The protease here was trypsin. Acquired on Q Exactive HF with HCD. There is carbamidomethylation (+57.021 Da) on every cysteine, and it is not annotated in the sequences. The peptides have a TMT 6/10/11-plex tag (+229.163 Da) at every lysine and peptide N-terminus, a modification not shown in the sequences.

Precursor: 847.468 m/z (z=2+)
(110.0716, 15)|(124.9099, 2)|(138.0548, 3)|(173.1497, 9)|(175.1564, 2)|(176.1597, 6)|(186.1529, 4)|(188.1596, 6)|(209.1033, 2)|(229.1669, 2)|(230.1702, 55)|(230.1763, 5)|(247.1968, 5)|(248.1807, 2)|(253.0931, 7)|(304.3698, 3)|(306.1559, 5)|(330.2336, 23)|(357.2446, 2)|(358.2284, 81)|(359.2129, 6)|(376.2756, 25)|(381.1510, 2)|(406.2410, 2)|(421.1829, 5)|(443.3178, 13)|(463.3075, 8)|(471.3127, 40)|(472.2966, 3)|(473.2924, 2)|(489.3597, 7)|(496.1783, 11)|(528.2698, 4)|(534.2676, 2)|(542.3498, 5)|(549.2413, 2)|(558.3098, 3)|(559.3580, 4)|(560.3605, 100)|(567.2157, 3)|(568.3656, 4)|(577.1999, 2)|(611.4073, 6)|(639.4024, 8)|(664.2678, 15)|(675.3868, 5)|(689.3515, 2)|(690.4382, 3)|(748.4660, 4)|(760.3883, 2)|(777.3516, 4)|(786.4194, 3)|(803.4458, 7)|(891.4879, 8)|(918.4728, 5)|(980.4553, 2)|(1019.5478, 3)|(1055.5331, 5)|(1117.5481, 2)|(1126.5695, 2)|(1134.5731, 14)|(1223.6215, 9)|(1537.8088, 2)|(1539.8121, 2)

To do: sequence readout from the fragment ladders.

Charge 2+ and m/z 847.468 put the neutral mass of the precursor at 1692.921 Da.

y series from the C-terminal end, starting value H2O + H+ (19.018):
y1 376.2756: +357.2578 = K(+229.16)
y2 463.3075: +87.0319 = S
y3 560.3605: +97.0530 = P
y4 675.3868: +115.0263 = D
y5 803.4458: +128.0590 = Q
y6 918.4728: +115.0270 = D
y7 1055.5331: +137.0603 = H
y8 1126.5695: +71.0364 = A
y9 1223.6215: +97.0520 = P
Difference between MH+ and the last y ion: 470.31 = a gap that fits L/I + Q, after taking off the terminal +229.16 (order open)

b ladder, read from the N-terminal end, beginning with a proton (1.007):
b1 358.2284: +357.2211 = Q with the terminal +229.16
b2 471.3127: +113.0843 = L/I
b3 568.3656: +97.0529 = P
b4 639.4024: +71.0368 = A
b6 891.4879: +252.0855 = a gap that fits D + H (order open)
b7 1019.5478: +128.0599 = Q
b8 1134.5731: +115.0253 = D
What remains between the final b ion and the whole peptide (MH+, less water)? 541.35 = an unresolved gap

matched_peptide = QLPAHDQDPSK; calculated_mass = 1692.920 Da. The masses do not tell L from I, so that choice is not read from the ladders.

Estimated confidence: 99%
Fragment assignments: 560.36 [y3], 358.23 [b1], 230.17 [intact tag], 471.31 [b2], 376.28 [y1], 330.23 [a1], 664.27 [int. PAHDQD], 110.07 [immonium H], 1134.57 [b8], 443.32 [a2], 496.18 [int. HDQD], 1223.62 [y9], 463.31 [y2], 891.49 [b6], 639.40 [b4], 253.09 [int. HD], 803.45 [y5], 611.41 [a4], 1055.53 [y7], 918.47 [y6], 675.39 [y4], 542.35 [y3-H2O], 306.16 [int. PAH], 421.18 [int. PAHD], 528.27 [y7 2+], 568.37 [b3], 786.42 [y5-NH3], 1019.55 [b7], 1117.55 [b8-NH3], 1126.57 [y8], 381.15 [int. HDQ], 549.24 [int. PAHDQ], 209.10 [int. AH]